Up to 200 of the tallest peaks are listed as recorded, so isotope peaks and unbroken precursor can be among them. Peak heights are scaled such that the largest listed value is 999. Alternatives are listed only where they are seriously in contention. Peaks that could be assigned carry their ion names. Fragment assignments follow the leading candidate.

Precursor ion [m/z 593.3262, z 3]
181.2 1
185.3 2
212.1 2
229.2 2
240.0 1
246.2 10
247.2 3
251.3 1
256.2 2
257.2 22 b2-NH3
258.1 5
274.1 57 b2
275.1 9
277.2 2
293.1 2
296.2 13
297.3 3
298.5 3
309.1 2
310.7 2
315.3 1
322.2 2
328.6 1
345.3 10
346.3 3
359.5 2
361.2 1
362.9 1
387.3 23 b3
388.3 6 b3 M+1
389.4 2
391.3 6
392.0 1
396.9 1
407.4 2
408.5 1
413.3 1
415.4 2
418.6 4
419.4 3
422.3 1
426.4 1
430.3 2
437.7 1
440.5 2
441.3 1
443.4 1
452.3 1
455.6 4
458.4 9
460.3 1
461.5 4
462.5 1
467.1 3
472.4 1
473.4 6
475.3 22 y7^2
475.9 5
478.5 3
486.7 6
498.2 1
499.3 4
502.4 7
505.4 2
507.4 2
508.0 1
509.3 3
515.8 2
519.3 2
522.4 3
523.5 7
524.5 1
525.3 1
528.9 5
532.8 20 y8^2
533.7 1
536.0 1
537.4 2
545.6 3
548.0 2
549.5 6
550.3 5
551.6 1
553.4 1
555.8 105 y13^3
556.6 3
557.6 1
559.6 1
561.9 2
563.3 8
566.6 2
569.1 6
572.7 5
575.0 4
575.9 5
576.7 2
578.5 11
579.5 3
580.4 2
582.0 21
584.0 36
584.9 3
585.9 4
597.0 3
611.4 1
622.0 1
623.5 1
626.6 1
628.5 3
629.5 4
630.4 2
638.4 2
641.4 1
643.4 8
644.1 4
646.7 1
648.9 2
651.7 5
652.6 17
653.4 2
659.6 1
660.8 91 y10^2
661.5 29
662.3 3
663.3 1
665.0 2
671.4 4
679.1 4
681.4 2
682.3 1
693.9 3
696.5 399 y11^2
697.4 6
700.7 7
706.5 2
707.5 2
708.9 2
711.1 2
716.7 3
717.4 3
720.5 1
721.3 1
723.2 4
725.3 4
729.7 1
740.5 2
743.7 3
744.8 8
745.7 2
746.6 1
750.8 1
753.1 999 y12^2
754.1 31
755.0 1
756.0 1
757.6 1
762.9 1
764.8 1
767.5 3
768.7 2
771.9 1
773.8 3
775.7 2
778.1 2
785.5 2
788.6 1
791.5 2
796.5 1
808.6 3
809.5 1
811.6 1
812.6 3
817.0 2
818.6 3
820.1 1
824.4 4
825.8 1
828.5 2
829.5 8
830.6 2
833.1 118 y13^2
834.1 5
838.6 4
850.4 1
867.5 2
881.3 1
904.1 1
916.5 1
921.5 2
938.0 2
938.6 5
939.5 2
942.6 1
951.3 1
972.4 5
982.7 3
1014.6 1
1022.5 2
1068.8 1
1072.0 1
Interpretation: LC[+57.0215]LAQQDIFR[+10.0083]PQLR[+10.0083], highly likely
Mods: carbamidomethylation on C2, a heavy SILAC label on R10 and a heavy SILAC label on R14; Molecular formula: C65[13C]12H128N16[15N]8O21S; Monoisotopic mass: 1776.9572 Da; Error: -0.2 ppm; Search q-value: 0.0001; Precursor neutral mass: 1776.957 Da

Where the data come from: Organism of origin: Staphylococcus aureus subsp. aureus str. Newman. Proteins were cut into peptides with trypsin. Fragmentation mode: CID. Fragments were measured at unit resolution, so match them within 0.5 m/z.